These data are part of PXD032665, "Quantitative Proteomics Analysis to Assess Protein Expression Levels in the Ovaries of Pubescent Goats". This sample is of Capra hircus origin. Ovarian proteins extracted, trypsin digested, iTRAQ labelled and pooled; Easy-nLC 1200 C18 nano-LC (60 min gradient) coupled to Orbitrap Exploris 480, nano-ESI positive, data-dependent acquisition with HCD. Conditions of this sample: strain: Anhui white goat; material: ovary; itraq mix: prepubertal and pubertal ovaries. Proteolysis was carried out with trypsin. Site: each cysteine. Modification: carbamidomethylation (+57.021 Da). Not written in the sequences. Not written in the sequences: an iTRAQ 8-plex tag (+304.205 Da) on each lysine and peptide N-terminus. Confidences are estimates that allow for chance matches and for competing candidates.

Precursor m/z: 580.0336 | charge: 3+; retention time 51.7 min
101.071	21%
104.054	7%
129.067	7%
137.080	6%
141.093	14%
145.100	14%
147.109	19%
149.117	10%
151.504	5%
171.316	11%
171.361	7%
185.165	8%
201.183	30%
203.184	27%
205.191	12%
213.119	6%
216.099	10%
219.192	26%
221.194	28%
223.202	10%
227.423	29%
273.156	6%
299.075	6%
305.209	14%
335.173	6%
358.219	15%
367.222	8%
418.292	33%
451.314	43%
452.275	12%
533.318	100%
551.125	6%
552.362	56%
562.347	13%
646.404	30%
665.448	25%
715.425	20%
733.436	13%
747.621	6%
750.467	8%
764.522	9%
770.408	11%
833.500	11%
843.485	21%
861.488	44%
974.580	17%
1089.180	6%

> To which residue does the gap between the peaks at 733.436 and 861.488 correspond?
Delta = 128.052; match: glutamine (Q) (residue mass 128.059).

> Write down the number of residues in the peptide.
10 residues.

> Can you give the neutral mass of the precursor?
Mass (neutral) 1737.079 Da, computed as (m/z − 1.00728) × 3.

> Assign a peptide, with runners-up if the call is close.
IDISQLVITK [99%]

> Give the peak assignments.
Q immonium at 101.071; SQ internal at 216.099; intact tag at 305.209; b1 at 418.292; y1 at 451.314; b2 at 533.318; y2 at 552.362; b3 at 646.404; y3 at 665.448; b4-H2O at 715.425; b4 at 733.436; y4 at 764.522; a5 at 833.500; b5-H2O at 843.485; b5 at 861.488; b6 at 974.580

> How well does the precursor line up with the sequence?
We calculate m/z 580.0360, so the error is -4.1 ppm.

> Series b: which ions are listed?
b1, b2, b3, b4, b5 and b6.

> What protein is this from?
DNA polymerase (POLD1, A0A452F6S3), residues 884 to 893 (not unique: other genes encoding it, 2).